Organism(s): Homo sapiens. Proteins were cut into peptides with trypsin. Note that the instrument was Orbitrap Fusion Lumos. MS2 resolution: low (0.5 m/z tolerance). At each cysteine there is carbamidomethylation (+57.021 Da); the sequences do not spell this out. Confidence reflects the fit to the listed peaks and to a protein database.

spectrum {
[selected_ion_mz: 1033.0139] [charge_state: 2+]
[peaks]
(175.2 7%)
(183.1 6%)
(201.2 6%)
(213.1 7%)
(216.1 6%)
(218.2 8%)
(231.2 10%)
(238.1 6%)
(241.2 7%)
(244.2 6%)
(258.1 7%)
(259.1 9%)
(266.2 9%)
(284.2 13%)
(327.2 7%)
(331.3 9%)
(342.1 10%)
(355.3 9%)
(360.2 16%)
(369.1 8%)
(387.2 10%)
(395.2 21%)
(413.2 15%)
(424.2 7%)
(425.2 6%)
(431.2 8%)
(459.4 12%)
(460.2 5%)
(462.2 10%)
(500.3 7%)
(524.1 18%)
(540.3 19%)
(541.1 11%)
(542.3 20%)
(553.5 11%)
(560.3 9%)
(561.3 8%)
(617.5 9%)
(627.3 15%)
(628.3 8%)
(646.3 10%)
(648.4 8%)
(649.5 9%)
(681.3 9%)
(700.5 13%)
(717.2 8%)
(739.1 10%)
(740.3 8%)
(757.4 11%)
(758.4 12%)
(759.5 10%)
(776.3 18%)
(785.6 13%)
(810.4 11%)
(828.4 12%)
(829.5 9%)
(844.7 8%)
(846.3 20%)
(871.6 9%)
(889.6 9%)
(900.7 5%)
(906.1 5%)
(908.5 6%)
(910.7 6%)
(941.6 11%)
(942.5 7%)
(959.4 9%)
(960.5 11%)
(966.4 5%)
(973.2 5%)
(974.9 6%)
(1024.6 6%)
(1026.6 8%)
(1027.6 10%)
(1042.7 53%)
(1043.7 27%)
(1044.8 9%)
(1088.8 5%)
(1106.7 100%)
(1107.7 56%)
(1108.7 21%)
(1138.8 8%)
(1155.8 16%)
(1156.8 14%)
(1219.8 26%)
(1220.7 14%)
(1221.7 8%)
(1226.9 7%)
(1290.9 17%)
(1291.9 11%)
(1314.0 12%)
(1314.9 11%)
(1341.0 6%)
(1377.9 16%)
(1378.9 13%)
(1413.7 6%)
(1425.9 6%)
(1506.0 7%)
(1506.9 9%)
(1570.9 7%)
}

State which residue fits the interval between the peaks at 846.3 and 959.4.
That is a gap of 113.1, so it matches leucine or isoleucine (L/I) (residue mass 113.1).

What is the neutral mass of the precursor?
It comes to 2064.013 Da, via (m/z − 1.00728) × 2.

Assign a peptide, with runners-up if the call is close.
1. EATEEQSALPTLM[+15.9949]SVMLAK (99%)

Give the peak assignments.
218.2: y2 | 331.3: y3 | 462.2: y4 | 648.4: y6 | 908.5: y8 | 1106.7: y10 | 1219.8: y11 | 1290.9: y12 | 1377.9: y13 | 1506.0: y14 | 201.2: b2 | 431.2: b4 | 560.3: b5 | 846.3: b8 | 959.4: b9 | 183.1: b2-H2O | 284.2: b3-H2O | 413.2: b4-H2O | 542.3: b5-H2O | 757.4: b7-H2O | 758.4: b7-NH3 | 828.4: b8-H2O | 941.6: b9-H2O | 1107.7: y10 13C | 1220.7: y11 13C | 1291.9: y12 13C | 1378.9: y13 13C

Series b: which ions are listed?
b2, b4, b5, b8 and b9.

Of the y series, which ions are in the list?
y2, y3, y4, y6, y8, y10, y11, y12, y13 and y14.

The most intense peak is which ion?
The peak at m/z 1106.7 is the ion y10, which here means the last 10 residues (PTLMSVMLAK), charge 1+.

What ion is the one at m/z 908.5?
The peak at m/z 908.5 comes from y8, that is, the last 8 residues (LMSVMLAK), charge 1+.